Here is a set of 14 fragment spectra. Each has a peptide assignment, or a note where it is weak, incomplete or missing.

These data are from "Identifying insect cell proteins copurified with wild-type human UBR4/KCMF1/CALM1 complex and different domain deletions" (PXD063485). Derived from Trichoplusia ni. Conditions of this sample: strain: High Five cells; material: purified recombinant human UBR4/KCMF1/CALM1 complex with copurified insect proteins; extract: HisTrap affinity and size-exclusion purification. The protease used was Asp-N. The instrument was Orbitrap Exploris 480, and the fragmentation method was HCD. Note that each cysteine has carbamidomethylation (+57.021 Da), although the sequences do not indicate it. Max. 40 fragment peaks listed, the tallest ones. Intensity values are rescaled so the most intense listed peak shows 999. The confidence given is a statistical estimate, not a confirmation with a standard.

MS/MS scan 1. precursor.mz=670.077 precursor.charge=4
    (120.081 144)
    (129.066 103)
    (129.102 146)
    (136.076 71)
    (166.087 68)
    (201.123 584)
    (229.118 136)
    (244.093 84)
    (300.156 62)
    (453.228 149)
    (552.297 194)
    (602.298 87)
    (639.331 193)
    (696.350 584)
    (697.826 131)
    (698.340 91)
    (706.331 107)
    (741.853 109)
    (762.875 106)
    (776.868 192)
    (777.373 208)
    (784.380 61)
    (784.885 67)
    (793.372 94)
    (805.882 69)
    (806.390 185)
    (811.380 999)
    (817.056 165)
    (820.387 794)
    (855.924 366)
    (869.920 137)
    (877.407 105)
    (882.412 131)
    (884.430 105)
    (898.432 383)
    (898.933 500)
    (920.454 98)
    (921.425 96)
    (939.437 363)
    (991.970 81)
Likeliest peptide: DIAFSRAGGGRDMFASVGADGSVRMF
Estimated confidence: 90%
Mods: none
From protein: DDB1- and CUL4-associated factor 7 (LOC113497522, A0A7E5VX35)
Position in protein: 192-217
Measured neutral mass: 2676.279 Da
Interpreted peaks: y1+ = 166.087 | y3+ = 453.228 | y4+ = 552.297 | y5+ = 639.331 | y6+ = 696.350 | y7+ = 811.380 | y8+ = 882.412 | y9+ = 939.437 | y23+++ = 793.372 | y24+++ = 817.056 | b2+ = 229.118 | b3+ = 300.156 | b12++ = 602.298 | b15++ = 776.868 | b16++ = 820.387 | b17++ = 869.920 | b18++ = 898.432 | y9-H2O+ = 921.425 | a2+ = 201.123 | internal AG = 129.066 | internal GAD = 244.093 | immonium F = 120.081 | b15++ 13C = 777.373 | b18++ 13C = 898.933

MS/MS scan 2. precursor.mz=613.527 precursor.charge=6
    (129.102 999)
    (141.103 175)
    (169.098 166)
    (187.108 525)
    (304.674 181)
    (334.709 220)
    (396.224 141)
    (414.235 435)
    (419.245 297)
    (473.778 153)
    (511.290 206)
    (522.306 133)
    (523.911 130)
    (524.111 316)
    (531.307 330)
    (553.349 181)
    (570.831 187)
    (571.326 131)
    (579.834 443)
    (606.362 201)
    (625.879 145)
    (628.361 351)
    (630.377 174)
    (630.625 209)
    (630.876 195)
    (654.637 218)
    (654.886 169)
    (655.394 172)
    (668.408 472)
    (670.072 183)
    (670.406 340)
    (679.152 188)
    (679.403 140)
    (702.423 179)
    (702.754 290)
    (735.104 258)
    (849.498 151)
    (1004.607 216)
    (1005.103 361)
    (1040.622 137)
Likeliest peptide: DVKAPPVQTTKSKKKKKEEKAAPPPPAQPAKKQP
Estimated confidence: 60%
Measured neutral mass: 3675.118 Da
Interpreted peaks: y6+ = 668.408 | y6++ = 334.709 | y10++ = 531.307 | y11++ = 579.834 | y12++ = 628.361 | y12+++ = 419.245 | b4+ = 414.235 | b5+ = 511.290 | b6++ = 304.674 | y11-NH3++ = 571.326 | b4-H2O+ = 396.224 | a2+ = 187.108 | internal PAKKQ = 553.349

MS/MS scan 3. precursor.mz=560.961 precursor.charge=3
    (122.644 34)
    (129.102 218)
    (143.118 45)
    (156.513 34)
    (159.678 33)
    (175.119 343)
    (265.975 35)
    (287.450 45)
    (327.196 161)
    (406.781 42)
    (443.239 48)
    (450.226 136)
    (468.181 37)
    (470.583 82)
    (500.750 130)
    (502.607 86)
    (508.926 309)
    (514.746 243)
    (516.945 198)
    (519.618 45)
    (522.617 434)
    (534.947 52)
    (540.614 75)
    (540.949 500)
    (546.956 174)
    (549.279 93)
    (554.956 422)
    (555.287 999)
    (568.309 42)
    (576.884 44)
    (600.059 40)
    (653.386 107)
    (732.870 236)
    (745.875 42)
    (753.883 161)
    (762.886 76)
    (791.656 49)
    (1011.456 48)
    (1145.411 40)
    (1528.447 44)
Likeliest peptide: DGGAARGTGREPPGARR
Estimated confidence: 60%
Measured neutral mass: 1679.861 Da
Interpreted peaks: y1+ = 175.119 | y6+ = 653.386 | y6++ = 327.196 | y16+++ = 522.617 | b10++ = 450.226 | b11++ = 514.746 | b16++ = 753.883 | y11-H2O++ = 568.309 | b11-NH3+ = 1011.456 | precursor-H2O+++ = 554.956 | precursor-NH3+++ = 555.287

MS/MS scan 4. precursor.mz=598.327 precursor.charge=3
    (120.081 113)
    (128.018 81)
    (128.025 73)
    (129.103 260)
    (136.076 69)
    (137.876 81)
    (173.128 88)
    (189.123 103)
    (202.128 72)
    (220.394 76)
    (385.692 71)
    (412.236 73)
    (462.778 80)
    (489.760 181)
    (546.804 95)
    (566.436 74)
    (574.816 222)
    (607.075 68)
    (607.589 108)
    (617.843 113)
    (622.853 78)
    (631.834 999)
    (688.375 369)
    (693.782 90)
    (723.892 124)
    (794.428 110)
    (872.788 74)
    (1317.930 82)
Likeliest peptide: DVLSRHGAAALGNLAASLG
Estimated confidence: 90%
Mods: none
From protein: Fatty acid synthase (LOC113498344, A0A7E5W0P0)
Position in protein: 1239-1257
Measured neutral mass: 1791.959 Da
Interpreted peaks: y2+ = 189.123 | b10++ = 489.760 | b12++ = 574.816 | b13++ = 631.834 | b14++ = 688.375 | b15++ = 723.892

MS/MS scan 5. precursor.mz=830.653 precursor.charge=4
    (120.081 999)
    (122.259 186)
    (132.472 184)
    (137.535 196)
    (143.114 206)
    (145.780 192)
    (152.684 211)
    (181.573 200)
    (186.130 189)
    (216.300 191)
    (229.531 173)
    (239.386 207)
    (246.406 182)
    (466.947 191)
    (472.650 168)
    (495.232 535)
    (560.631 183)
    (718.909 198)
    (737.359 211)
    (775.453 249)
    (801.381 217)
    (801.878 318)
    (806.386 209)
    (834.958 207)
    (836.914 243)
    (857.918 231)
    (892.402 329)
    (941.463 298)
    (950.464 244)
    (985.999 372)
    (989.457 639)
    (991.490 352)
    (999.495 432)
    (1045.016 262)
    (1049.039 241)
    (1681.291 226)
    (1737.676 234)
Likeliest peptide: DFVEKHAMTYLHELPSVVFSPSGTDDERL
Estimated confidence: 60%
Measured neutral mass: 3318.583 Da
Interpreted peaks: y8+ = 892.402 | y9+ = 989.457 | y9++ = 495.232 | b13++ = 801.381 | b14++ = 857.918 | b17++ = 999.495 | b18++ = 1049.039 | immonium F = 120.081 | b13++ 13C = 801.878

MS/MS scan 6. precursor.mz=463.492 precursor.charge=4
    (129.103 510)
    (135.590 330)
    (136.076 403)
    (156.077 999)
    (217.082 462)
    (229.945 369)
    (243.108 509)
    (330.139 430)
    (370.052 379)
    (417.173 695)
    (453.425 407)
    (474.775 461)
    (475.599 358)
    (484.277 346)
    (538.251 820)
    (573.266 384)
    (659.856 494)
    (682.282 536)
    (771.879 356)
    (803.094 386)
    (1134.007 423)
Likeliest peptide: DKRKSHTLPSQGVSSSH
Estimated confidence: 90%
Mods: none
From protein: Rapamycin-insensitive companion of mTOR (LOC113494981, A0A7E5VM20)
Position in protein: 1242-1258
Measured neutral mass: 1849.939 Da
Interpreted peaks: y1+ = 156.077 | y2+ = 243.108 | y3+ = 330.139 | y4+ = 417.173 | y6+ = 573.266 | b8-H2O++ = 474.775 | b12-NH3++ = 659.856

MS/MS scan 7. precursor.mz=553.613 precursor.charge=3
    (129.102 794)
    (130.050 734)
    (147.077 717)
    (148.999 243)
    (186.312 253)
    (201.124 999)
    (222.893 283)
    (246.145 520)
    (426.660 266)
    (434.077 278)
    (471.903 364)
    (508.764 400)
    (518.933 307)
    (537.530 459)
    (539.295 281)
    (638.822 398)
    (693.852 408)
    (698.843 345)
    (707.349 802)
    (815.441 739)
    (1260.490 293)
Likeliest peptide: DLQRSSKQAFDHVQ
Estimated confidence: 90%
Mods: none
From protein: Ankyrin-1-like isoform X1 (LOC113497879, A0A7E5VYS0)
Position in protein: 2391-2404
Measured neutral mass: 1657.817 Da
Interpreted peaks: y1+ = 147.077 | y2+ = 246.145 | b7+ = 815.441 | b11++ = 638.822 | b12++ = 707.349 | y1-NH3+ = 130.050 | b12-NH3++ = 698.843 | a2+ = 201.124

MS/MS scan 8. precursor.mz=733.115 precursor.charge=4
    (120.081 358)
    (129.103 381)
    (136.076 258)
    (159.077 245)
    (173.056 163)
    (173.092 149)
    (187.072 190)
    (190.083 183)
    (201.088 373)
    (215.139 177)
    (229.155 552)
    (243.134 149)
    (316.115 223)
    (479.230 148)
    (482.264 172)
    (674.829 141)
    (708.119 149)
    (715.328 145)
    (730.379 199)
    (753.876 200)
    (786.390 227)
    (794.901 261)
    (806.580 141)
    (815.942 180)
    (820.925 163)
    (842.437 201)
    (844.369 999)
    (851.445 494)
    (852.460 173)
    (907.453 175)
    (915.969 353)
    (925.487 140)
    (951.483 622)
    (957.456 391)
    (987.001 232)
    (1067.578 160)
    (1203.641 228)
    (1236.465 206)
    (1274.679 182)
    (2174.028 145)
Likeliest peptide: DAEAKAEEIAAEIENAASSKARIELENG
Estimated confidence: 90%
Mods: none
From protein: Ataxin-2-like protein (LOC113495904, A0A7E5VQT9)
Position in protein: 217-244
Measured neutral mass: 2928.431 Da
Interpreted peaks: y2+ = 190.083 | y11+ = 1203.641 | y12+ = 1274.679 | y14++ = 730.379 | y15++ = 794.901 | y16++ = 851.445 | y17++ = 915.969 | y18++ = 951.483 | y19++ = 987.001 | b2+ = 187.072 | b3+ = 316.115 | b7+ = 715.328 | b8+ = 844.369 | b9+ = 957.456 | b9++ = 479.230 | y2-NH3+ = 173.056 | y15-NH3++ = 786.390 | y16-H2O++ = 842.437 | y17-NH3++ = 907.453 | a2+ = 159.077 | internal AE-CO = 173.092 | internal AE = 201.088 | internal EI-CO = 215.139 | internal EI = 243.134

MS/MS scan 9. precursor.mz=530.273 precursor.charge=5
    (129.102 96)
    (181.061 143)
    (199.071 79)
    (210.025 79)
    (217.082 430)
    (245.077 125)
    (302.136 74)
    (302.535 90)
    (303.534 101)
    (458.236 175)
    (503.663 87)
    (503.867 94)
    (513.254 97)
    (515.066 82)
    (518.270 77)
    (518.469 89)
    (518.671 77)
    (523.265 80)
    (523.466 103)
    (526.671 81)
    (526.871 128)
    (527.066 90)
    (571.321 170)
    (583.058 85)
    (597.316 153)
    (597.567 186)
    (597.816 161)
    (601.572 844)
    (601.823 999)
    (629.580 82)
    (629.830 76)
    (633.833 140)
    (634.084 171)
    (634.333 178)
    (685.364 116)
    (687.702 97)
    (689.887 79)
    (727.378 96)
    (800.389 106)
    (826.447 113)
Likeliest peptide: DEWRPAERQTPKKPQDNLRPEG
Estimated confidence: 90%
Mods: none
From protein: Titin isoform X1 (LOC113495447, A0A7E5VNR1)
Measured neutral mass: 2646.329 Da
Interpreted peaks: y3+ = 302.136 | y4+ = 458.236 | y5+ = 571.321 | y6+ = 685.364 | y7+ = 800.389 | y9++ = 513.254 | y18+++ = 687.702 | b2+ = 245.077 | a2+ = 217.082 | precursor-H2O^5 = 526.671 | precursor-NH3^5 = 526.871 | precursor-NH3^5 13C = 527.066

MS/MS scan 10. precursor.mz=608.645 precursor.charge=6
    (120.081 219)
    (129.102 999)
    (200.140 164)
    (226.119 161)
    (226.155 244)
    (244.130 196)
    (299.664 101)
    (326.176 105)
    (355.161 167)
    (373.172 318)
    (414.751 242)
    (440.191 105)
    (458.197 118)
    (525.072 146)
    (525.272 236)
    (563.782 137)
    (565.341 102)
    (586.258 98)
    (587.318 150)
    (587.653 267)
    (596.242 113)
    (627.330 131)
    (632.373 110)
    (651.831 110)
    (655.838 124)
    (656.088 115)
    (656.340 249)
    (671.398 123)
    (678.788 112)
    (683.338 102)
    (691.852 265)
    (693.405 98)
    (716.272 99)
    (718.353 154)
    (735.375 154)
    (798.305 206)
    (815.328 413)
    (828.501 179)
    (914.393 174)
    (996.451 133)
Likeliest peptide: DKEPKAPDKSATNISTEDSKLIHNLVNDQHTNS
Estimated confidence: 90%
Mods: none
Measured neutral mass: 3645.826 Da
Interpreted peaks: y4+ = 458.197 | y5+ = 586.258 | y7+ = 815.328 | y8+ = 914.393 | b2+ = 244.130 | b3+ = 373.172 | b5++ = 299.664 | b13++ = 691.852 | y4-H2O+ = 440.191 | y7-NH3+ = 798.305 | b2-H2O+ = 226.119 | b3-H2O+ = 355.161 | b6-H2O++ = 326.176 | b13-NH3++ = 683.338

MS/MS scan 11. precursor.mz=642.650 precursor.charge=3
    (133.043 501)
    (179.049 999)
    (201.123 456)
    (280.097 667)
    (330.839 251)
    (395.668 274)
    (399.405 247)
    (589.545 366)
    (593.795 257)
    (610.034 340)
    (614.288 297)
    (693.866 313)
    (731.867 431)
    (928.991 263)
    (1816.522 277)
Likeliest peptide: DIAHRFTKTFNMIATC
Estimated confidence: 90%
Mods: only the fixed ones
From protein: Kinase suppressor of Ras 2 isoform X1 (LOC113501750, A0A7E5WDL8)
Position in protein: 306-321
Measured neutral mass: 1924.928 Da
Interpreted peaks: y1+ = 179.049 | y2+ = 280.097 | y10++ = 593.795 | b12++ = 731.867 | a2+ = 201.123 | immonium C(cam) = 133.043

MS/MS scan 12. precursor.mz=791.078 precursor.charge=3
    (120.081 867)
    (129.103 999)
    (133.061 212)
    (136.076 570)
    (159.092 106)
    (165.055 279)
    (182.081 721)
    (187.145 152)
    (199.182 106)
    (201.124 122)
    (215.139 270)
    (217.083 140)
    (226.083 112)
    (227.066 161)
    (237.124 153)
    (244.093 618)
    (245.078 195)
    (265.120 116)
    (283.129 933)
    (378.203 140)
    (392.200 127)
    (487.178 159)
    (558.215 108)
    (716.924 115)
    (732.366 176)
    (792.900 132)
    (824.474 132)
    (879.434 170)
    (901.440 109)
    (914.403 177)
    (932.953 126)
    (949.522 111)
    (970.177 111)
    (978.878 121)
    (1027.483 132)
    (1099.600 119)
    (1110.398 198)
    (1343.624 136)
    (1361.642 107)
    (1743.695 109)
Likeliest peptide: DQNEAKNNLTTNKMLFLLTY
Estimated confidence: 90%
Mods: none
From protein: LOW QUALITY PROTEIN: baculoviral IAP repeat-containing protein 6-like (LOC113492500, A0A7E5VBV7)
Position in protein: 474-493
Measured neutral mass: 2370.212 Da
Interpreted peaks: y1+ = 182.081 | y2+ = 283.129 | b2+ = 244.093 | b4+ = 487.178 | b5+ = 558.215 | b8+ = 914.403 | b9+ = 1027.483 | b12+ = 1343.624 | y2-H2O+ = 265.120 | y3-H2O+ = 378.203 | b2-H2O+ = 226.083 | b2-NH3+ = 227.066 | internal LT-CO = 187.145 | internal LT = 215.139 | internal MLF = 392.200 | immonium F = 120.081 | immonium Y = 136.076

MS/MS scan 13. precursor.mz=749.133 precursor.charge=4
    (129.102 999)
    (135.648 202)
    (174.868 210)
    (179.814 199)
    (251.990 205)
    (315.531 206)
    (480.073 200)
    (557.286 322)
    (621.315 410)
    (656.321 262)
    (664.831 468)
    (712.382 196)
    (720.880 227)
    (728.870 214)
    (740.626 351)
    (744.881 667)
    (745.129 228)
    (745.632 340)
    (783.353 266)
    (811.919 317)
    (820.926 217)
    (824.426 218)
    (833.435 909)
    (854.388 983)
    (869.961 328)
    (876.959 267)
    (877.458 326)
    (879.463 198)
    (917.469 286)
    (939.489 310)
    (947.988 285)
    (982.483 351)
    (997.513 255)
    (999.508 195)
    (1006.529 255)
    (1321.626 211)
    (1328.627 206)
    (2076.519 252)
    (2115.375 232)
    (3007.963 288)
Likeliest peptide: DKDKRDLQNQSPLTVSSVKASSSSSNSK
Estimated confidence: 90%
Mods: none
From protein: HECT-type E3 ubiquitin transferase (LOC113492745, A0A7E5VD20)
Position in protein: 581-608
Measured neutral mass: 2992.503 Da
Interpreted peaks: y8+ = 783.353 | y9+ = 854.388 | y10+ = 982.483 | y17++ = 833.435 | y18++ = 876.959 | y26+++ = 917.469 | b9++ = 557.286 | b10++ = 621.315 | b11++ = 664.831 | b15++ = 869.961 | b18++ = 1006.529 | y1-H2O+ = 129.102 | y17-H2O++ = 824.426 | b11-NH3++ = 656.321 | b14-NH3++ = 811.919 | b17-H2O++ = 947.988 | b18-H2O++ = 997.513 | precursor-NH3++++ = 744.881 | precursor-NH3++++ 13C = 745.129 | y18++ 13C = 877.458

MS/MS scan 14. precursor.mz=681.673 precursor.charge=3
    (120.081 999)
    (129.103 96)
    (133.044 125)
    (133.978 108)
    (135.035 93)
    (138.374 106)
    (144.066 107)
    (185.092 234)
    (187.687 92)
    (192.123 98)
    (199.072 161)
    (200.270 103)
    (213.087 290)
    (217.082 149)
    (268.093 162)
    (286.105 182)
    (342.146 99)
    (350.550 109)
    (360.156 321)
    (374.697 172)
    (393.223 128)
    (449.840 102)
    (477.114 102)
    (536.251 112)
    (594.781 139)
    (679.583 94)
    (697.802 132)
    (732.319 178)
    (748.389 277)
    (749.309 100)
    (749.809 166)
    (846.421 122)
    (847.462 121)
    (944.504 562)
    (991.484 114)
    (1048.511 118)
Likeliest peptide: DTSFPAFYGIPVPNQRHP
Estimated confidence: 60%
Measured neutral mass: 2041.997 Da
Interpreted peaks: y6+ = 748.389 | y6++ = 374.697 | y7+ = 847.462 | y8+ = 944.504 | b2+ = 217.082 | b2-H2O+ = 199.072 | b3-H2O+ = 286.105 | internal PAFYG = 536.251 | immonium F = 120.081